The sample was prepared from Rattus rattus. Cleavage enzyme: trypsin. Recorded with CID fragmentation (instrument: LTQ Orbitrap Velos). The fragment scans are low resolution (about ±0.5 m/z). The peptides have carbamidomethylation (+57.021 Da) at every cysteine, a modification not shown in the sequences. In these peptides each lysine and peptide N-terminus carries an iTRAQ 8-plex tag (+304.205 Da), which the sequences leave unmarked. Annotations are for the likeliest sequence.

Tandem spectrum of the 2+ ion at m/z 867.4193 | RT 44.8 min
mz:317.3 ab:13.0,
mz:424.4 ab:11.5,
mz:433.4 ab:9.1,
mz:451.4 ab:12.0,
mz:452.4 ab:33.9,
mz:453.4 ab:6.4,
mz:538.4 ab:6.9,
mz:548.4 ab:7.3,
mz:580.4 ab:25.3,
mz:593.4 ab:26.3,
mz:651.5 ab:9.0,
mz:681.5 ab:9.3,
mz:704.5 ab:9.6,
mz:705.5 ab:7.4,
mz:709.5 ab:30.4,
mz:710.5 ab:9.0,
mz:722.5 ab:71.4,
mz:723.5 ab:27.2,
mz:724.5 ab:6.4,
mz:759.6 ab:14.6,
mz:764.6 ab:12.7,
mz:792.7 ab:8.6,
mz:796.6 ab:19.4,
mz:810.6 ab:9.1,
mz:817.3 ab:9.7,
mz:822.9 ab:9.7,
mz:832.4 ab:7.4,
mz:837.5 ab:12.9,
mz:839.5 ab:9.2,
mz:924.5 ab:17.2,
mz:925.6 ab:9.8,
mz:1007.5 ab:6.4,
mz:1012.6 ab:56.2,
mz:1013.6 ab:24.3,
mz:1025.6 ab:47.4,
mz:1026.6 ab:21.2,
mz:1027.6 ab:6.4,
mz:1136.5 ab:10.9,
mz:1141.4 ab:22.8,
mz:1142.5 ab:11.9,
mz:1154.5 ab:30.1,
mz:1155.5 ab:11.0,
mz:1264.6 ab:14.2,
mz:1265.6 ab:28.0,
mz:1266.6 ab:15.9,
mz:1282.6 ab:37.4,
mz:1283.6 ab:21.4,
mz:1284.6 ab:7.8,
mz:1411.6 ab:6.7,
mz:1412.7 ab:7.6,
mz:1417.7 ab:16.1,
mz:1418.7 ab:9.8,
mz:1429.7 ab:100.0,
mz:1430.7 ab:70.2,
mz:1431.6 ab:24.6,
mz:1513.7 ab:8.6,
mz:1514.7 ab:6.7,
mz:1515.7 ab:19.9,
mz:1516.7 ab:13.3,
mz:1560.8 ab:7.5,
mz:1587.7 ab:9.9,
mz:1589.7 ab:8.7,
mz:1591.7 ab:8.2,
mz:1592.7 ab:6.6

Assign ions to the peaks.
y3 317.3, a1 424.4, b1 452.4, b1 13C 453.4, b2 580.4, y5 593.4, a3 681.5, b3 709.5, b3 13C 710.5, y6 722.5, y6 13C 723.5, b4 810.6, y7 837.5, y8 924.5, y8 13C 925.6, y9-H2O 1007.5, b6 1012.6, b6 13C 1013.6, y9 1025.6, y9 13C 1026.6, y10-H2O 1136.5, y10 1154.5, y10 13C 1155.5, y11-H2O 1264.6, y11-NH3 1265.6, y11-NH3 13C 1266.6, y11 1282.6, y11 13C 1283.6, b9 1417.7, b9 13C 1418.7

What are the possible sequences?
FQETSDEFEAAR (0.99)

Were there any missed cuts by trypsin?
There are none.

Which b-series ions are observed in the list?
b1, b2, b3, b4, b6 and b9.

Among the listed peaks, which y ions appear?
y3, y5, y6, y7, y8, y9, y10 and y11.

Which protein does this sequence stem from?
Structural maintenance of chromosomes protein 1A (Smc1a, Q9Z1M9, Rattus norvegicus), residues 1038 to 1049.